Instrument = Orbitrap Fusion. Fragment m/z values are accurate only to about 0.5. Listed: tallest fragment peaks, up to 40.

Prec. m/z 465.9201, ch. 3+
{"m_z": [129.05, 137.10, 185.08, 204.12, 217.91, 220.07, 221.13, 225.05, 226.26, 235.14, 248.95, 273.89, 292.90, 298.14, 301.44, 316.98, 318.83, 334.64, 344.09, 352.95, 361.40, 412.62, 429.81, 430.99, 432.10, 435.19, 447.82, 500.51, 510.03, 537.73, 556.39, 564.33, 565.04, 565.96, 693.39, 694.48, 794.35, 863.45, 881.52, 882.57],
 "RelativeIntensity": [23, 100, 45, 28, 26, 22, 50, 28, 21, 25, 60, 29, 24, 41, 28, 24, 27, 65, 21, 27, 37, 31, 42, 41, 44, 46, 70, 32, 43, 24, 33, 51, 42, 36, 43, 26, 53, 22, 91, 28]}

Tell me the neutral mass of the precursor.
The value is 1394.738 Da, the product of (m/z − 1.00728) and 3.

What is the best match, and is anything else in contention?
K[Label:13C(6)15N(2)]LQHSTEEHLR[Label:13C(6)15N(4)] (confidence 0.99)

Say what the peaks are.
185.08 y1, 235.14 b6+++, 292.90 b5-H2O++, 298.14 y2, 301.44 b5++, 435.19 y3, 510.03 y8++, 564.33 y4, 693.39 y5, 694.48 y5 isotope, 794.35 y6, 881.52 y7, 882.57 y7 isotope

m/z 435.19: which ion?
The ion at m/z 435.19 is y3, corresponding to the last 3 residues (HLR), charge 1+.

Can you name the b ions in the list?
b5 and b6.

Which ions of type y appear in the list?
y1, y2, y3, y4, y5, y6, y7 and y8.